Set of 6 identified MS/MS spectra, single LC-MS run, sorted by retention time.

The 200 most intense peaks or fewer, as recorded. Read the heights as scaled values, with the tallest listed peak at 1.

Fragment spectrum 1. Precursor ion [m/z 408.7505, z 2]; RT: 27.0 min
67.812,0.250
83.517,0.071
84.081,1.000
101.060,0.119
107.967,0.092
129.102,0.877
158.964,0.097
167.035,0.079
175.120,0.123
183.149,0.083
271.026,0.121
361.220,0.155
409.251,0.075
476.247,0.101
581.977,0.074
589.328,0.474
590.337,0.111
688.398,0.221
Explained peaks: 175.12 = y1 | 361.22 = y3 | 476.25 = y4 | 589.33 = y5 | 688.40 = y6 | 84.08 = imm K-NH3 | 590.34 = y5 M+1
Candidates, best first: {"KVIDSVR": "very strong"}

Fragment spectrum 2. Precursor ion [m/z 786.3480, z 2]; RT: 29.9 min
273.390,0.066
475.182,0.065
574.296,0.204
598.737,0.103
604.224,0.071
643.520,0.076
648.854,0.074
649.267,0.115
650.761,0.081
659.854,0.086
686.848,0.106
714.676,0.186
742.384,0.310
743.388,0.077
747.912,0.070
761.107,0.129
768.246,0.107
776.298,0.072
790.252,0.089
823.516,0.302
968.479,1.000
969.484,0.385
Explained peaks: 574.30 = y6 | 742.38 = y8 | 968.48 = y10 | 475.18 = b6 | 604.22 = b7 | 743.39 = y8 M+1 | 969.48 = y10 M+1
Candidates, best first: {"DSGGSAEPEPAPSSAGR": "strong"}

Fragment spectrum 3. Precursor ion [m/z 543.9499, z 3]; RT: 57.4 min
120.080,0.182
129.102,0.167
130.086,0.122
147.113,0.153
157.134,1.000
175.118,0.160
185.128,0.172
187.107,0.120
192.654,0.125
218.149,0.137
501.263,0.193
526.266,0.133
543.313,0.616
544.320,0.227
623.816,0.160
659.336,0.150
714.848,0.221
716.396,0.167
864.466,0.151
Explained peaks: 147.11 = y1 | 218.15 = y2 | 864.47 = y8 | 501.26 = y9^2 | 623.82 = y12^2 | 659.34 = y13^2 | 185.13 = b2 | 129.10 = y1-H2O | 130.09 = y1-NH3 | 714.85 = y14-NH3^2 | 157.13 = a2 | 120.08 = imm F
Candidates, best first: {"ALQAGTSHNLGTNFAK": "strong"}

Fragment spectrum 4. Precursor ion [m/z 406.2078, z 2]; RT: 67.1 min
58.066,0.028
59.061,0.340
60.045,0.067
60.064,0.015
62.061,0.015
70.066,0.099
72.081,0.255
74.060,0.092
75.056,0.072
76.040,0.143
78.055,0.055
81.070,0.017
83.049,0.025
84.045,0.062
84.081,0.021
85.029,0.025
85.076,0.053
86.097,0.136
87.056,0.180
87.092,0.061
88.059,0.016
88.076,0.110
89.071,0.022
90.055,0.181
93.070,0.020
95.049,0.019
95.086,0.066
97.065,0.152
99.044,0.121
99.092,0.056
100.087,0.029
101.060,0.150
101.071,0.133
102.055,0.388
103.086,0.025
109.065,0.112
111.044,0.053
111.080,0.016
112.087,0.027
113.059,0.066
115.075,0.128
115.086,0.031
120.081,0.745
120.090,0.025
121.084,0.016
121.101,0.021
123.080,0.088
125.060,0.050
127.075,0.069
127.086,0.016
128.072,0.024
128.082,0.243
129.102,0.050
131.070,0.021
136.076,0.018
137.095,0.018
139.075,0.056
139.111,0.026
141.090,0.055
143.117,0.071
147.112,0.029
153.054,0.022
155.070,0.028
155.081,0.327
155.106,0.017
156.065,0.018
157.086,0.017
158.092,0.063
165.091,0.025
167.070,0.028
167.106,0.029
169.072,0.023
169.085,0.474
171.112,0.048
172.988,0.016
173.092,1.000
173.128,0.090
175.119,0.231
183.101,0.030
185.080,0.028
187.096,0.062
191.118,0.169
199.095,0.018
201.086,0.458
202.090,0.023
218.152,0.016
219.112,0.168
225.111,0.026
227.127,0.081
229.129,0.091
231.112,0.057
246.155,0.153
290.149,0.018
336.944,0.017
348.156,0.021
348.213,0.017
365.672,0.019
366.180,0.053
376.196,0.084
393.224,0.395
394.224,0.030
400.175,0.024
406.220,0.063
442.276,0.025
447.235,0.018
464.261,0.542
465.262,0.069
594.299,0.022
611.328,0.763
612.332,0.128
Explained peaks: 175.12 = y1 | 246.16 = y2 | 393.22 = y3 | 464.26 = y4 | 611.33 = y5 | 201.09 = b2 | 348.16 = b3 | 158.09 = y1-NH3 | 229.13 = y2-NH3 | 376.20 = y3-NH3 | 447.24 = y4-NH3 | 594.30 = y5-NH3 | 173.09 = a2 | 191.12 = internal FA-CO | 219.11 = internal FA | 290.15 = internal AFA | 366.18 = internal FAF | 84.05 = imm E-H2O | 102.06 = imm E | 112.09 = imm R-NH3 | 120.08 = imm F | 121.08 = imm F M+1 | 202.09 = b2 M+1 | 394.22 = y3 M+1 | 465.26 = y4 M+1 | 612.33 = y5 M+1
Candidates, best first: {"AEFAFAR": "very strong"}

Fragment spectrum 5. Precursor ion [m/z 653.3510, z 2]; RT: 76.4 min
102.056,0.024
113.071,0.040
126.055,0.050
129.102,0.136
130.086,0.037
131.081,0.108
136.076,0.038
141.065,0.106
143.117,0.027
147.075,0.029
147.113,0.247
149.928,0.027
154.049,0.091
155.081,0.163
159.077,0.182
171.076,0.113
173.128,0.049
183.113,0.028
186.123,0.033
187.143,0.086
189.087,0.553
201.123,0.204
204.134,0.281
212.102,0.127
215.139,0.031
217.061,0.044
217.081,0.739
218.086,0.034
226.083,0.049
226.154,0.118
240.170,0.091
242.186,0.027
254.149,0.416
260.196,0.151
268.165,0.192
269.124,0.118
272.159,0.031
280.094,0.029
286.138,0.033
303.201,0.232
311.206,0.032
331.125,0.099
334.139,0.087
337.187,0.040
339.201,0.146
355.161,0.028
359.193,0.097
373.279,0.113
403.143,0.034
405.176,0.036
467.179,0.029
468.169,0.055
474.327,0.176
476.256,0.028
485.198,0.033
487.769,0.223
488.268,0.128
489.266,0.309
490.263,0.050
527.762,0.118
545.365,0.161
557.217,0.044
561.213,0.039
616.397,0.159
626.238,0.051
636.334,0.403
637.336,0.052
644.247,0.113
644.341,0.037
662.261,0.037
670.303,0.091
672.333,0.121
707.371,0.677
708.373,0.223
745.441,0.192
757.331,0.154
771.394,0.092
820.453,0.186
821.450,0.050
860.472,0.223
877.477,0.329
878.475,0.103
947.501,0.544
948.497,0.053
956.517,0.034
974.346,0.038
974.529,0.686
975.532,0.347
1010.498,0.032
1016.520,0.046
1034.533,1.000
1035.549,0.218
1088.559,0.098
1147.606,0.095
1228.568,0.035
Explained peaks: 147.11 = y1 | 260.20 = y2 | 373.28 = y3 | 474.33 = y4 | 545.37 = y5 | 616.40 = y6 | 745.44 = y7 | 860.47 = y8 | 947.50 = y9 | 1034.53 = y10 | 1147.61 = y11 | 159.08 = b2 | 272.16 = b3 | 359.19 = b4 | 129.10 = y1-H2O | 130.09 = y1-NH3 | 242.19 = y2-H2O | 1016.52 = y10-H2O | 141.07 = b2-H2O | 254.15 = b3-H2O | 131.08 = a2 | 644.34 = parent-H2O^2 | 403.14 = internal SDEA | 102.06 = imm E | 948.50 = y9 M+1
Candidates, best first: {"GTISSDEAATILK": "very strong"}

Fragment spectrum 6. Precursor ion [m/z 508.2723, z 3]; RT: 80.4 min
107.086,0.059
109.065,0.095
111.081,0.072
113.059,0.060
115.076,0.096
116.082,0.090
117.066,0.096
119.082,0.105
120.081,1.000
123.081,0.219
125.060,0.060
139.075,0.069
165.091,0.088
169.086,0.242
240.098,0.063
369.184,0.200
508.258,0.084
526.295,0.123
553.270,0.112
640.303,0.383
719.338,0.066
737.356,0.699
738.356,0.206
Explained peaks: 553.27 = y4 | 640.30 = y5 | 737.36 = y6 | 369.18 = y6^2 | 526.30 = b5 | 719.34 = y6-H2O | 120.08 = imm F | 738.36 = y6 M+1
Candidates, best first: {"VVQQALFPSNTYR": "strong"}

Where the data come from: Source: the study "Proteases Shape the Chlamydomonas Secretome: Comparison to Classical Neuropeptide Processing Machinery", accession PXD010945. The analysed material came from Chlamydomonas reinhardtii. Conditions of this sample: material: soluble secretome of mating gametes; extract: SDS-PAGE gel slice, tryptic digest. Digestion protease: trypsin. Data were collected on Orbitrap Fusion.